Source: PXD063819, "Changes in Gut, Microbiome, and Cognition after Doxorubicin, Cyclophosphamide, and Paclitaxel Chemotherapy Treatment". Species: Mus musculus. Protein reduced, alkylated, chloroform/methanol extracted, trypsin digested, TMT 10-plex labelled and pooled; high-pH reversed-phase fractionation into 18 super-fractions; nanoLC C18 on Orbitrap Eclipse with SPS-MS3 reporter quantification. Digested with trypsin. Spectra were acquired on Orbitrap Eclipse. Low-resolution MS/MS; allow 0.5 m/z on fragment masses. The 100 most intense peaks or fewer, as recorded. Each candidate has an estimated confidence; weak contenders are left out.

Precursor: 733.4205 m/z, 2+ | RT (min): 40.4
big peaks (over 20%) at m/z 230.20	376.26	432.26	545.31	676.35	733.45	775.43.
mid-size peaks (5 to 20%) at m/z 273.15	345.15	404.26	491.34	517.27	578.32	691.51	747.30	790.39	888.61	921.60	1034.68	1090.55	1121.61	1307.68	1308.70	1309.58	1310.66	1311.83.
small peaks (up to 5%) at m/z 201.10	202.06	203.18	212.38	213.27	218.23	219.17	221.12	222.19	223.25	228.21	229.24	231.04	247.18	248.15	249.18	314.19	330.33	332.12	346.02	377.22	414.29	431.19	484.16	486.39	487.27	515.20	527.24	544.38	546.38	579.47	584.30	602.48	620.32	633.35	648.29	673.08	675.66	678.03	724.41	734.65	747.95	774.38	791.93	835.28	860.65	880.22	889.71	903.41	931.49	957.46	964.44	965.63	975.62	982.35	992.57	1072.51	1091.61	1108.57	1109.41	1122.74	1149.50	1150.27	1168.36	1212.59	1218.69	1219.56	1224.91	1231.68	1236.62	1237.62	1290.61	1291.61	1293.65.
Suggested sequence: [TMT6plex]-DSLMVLSDK[TMT6plex]
Posterior probability: 0.99
Next best: nothing close
Error: +0.1 ppm
Intensity explained: 52%
Backbone bonds with an ion: 8 of 8
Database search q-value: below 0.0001
Stretches of unproven order: none
Labelled peaks: 345.15 b1; 376.26 y1; 377.22 y1 iso1; 404.26 a2; 414.29 b2-H2O; 432.26 b2; 491.34 y2; 517.27 a3; 527.24 b3-H2O; 545.31 b3; 546.38 b3 iso1; 578.32 y3; 579.47 y3 iso1; 676.35 b4; 691.51 y4; 724.41 precursor-H2O++; 775.43 b5; 790.39 y5; 888.61 b6; 889.71 b6 iso1; 921.60 y6; 975.62 b7; 1034.68 y7; 1072.51 b8-H2O; 1090.55 b8; 1091.61 b8 iso1; 1121.61 y8; 1122.74 y8 iso1